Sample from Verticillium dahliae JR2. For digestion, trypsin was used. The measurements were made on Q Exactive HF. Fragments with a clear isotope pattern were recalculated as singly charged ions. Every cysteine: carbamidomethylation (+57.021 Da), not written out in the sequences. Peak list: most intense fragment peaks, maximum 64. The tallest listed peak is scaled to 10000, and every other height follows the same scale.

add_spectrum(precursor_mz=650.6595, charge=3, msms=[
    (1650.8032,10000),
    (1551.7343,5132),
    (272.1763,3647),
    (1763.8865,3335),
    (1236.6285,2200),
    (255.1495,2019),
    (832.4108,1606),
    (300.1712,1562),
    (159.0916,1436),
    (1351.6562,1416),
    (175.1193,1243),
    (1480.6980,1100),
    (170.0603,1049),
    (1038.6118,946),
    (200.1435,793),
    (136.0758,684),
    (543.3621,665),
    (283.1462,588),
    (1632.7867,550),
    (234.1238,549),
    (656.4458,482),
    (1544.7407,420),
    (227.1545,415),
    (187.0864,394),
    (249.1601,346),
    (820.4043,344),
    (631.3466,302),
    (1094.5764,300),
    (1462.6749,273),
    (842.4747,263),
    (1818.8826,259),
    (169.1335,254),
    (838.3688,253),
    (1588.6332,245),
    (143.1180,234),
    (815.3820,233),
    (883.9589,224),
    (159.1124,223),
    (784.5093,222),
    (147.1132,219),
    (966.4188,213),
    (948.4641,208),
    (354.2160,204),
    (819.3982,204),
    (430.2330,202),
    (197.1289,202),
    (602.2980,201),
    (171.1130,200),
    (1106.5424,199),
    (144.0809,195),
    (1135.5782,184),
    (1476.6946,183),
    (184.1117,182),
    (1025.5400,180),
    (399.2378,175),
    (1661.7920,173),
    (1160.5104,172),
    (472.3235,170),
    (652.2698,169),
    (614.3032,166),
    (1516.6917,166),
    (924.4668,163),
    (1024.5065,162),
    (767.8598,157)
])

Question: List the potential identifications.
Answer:
1. WLVAEDTFRPPYYHR: high

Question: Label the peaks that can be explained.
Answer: 175.1193 -> y1 +R, 832.4108 -> y6, 1135.5782 -> y8 +FR, 1236.6285 -> y9 +T, 1351.6562 -> y10 +D, 1480.6980 -> y11 +E, 1551.7343 -> y12 +A, 1650.8032 -> y13 +V, 1763.8865 -> y14 +L, 300.1712 -> b2 +WL, 399.2378 -> b3 +V, 1462.6749 -> y11-H2O, 767.8598 -> y12-NH3²⁺, 1632.7867 -> y13-H2O, 272.1763 -> a2, 143.1180 -> int VA-CO, 171.1130 -> int VA, 136.0758 -> immonium Y, 159.0916 -> immonium W

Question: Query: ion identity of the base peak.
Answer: At m/z 1650.8032: y13, corresponding to the last 13 residues (VAEDTFRPPYYHR), charge 1+.

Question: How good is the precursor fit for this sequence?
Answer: Error in ppm: -0.9 (calculated m/z 650.6601).